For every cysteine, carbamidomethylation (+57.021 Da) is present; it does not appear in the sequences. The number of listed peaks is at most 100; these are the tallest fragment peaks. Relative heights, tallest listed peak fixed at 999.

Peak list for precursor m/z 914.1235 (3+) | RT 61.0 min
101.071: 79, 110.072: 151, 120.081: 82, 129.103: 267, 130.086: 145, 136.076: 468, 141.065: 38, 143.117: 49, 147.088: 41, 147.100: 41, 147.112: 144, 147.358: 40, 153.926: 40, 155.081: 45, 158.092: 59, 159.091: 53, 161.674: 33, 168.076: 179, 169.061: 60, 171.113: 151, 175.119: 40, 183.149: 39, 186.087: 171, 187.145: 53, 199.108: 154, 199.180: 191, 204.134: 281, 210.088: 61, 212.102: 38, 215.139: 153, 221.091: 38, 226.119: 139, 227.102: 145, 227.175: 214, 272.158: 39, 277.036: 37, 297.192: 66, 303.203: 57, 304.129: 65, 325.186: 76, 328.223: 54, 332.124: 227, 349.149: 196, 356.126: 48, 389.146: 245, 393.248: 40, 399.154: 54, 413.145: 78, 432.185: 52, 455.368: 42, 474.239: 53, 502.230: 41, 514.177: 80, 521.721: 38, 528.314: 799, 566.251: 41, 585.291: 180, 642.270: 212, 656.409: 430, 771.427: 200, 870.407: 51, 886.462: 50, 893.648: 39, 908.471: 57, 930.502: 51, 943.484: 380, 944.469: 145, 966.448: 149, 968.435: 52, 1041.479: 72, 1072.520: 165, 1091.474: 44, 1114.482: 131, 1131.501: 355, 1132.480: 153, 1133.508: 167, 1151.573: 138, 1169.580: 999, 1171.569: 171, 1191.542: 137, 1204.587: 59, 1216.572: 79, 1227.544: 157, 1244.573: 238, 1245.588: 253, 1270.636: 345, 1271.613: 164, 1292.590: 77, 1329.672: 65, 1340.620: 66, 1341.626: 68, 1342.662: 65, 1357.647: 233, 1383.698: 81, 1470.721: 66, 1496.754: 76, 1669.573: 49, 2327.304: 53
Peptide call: QGYGLTETTSAILITPEGDDKPGAVGK plus a sodium ion in place of a proton (+21.982 Da), site not determined
Match confidence: high, 90%
Alternative assignments: none in contention
Annotated peaks: 101.07 = a1; 129.10 = y1-H2O; 130.09 = y1-NH3; 136.08 = imm(Y); 143.12 = internal GL-CO; 147.11 = y1; 155.08 = internal PG; 158.09 = a2; 168.08 = b2-H2O; 169.06 = b2-NH3; 171.11 = internal GL; 186.09 = b2; 187.15 = internal LT-CO; 199.11 = internal TP; 199.18 = internal IL-CO; 204.13 = y2; 215.14 = internal LT; 221.09 = internal GY; 226.12 = internal PGA; 227.10 = internal PE; 227.18 = internal IL; 272.16 = internal GLT; 303.20 = y3; 325.19 = internal PGAV; 328.22 = internal LIT; 332.12 = b3-NH3; 349.15 = b3; 389.15 = b4-NH3; 399.15 = internal PEGD; 502.23 = b5-NH3; 514.18 = internal PEGDD; 528.31 = y6; 585.29 = y12(2+); 642.27 = internal PEGDDK; 656.41 = y7; 771.43 = y8; 886.46 = y9; 943.48 = y10; 1072.52 = y11; 1114.48 = b11-NH3; 1131.50 = b11; 1151.57 = y12-H2O; 1169.58 = y12; 1227.54 = b12-NH3; 1244.57 = b12; 1270.64 = y13; 1329.67 = a13; 1340.62 = b13-NH3; 1341.63 = b13-NH3+i; 1357.65 = b13; 1383.70 = y14; 1470.72 = b14

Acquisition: Proteolytic enzyme: trypsin. For these measurements the instrument was Q Exactive and fragmentation was done by HCD.